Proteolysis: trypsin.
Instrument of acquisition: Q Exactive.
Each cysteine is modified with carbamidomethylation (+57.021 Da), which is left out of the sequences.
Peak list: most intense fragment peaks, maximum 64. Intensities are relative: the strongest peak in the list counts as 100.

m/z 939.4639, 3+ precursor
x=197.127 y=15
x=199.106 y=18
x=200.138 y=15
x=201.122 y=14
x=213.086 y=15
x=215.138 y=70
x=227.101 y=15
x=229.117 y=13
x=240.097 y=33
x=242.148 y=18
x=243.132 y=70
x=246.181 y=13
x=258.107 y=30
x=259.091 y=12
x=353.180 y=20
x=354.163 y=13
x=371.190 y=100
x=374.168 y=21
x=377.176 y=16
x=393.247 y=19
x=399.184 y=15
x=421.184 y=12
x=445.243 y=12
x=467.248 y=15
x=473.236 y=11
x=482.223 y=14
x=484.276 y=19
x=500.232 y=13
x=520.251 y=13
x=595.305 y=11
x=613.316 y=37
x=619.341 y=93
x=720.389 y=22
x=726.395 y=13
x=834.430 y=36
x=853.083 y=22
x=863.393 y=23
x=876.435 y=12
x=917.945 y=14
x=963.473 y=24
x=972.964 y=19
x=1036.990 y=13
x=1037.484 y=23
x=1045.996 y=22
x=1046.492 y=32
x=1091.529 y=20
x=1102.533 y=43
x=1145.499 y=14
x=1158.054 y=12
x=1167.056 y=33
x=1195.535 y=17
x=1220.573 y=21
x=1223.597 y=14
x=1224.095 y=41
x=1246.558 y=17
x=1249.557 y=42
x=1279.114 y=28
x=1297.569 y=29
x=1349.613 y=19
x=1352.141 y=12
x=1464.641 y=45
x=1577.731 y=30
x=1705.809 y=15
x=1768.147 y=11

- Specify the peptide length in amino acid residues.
  Number of residues: 23.

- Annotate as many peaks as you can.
  371.190 is b3, 619.341 is y5, 243.132 is b2, 215.138 is a2, 1464.641 is y12, 1102.533 is y18^2, 613.316 is b5, 834.430 is y7, 240.097 is internal EQ-18, 1167.056 is y19^2, 1046.492 is y17^2 iso1, 258.107 is internal EQ, 1577.731 is y13, 1279.114 is y21-17^2, 963.473 is y8, 1037.484 is y17-17^2, 720.389 is y6, 1045.996 is y17^2, 374.168 is internal PEF, 1220.573 is y10, 353.180 is b3-18, 1091.529 is y9, 972.964 is y16-17^2, 484.276 is b4, 393.247 is y3, 1349.613 is y11, 242.148 is internal QL, 199.106 is internal TP, 227.101 is internal PE, 467.248 is b4-17, 1705.809 is y14, 197.127 is y3^2, 1223.597 is y20^2, 201.122 is internal ID-28, 354.163 is b3-17, 500.232 is internal EQLE, 229.117 is internal ID, 246.181 is y2, 726.395 is b6, 1036.990 is y17-18^2, 1352.141 is y22^2, 259.091 is internal EE, 1158.054 is y19-18^2, 473.236 is y8-18^2, 595.305 is b5-18

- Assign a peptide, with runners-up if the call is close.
  LEQLELEQQKIDEEQENTPEFVK (confidence 0.99)

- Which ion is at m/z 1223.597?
  It is y20^2 at m/z 1223.597: the last 20 residues (LELEQQKIDEEQENTPEFVK), charge 2+.

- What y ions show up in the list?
  y2, y3, y5, y6, y7, y8, y9, y10, y11, y12, y13, y14, y17, y18, y19, y20 and y22.

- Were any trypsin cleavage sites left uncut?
  Yes, 1; the enzyme did not cut after K10.

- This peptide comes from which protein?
  Family with sequence similarity 107 member B (fam107b, A0A671VKJ3), residues 123 to 145.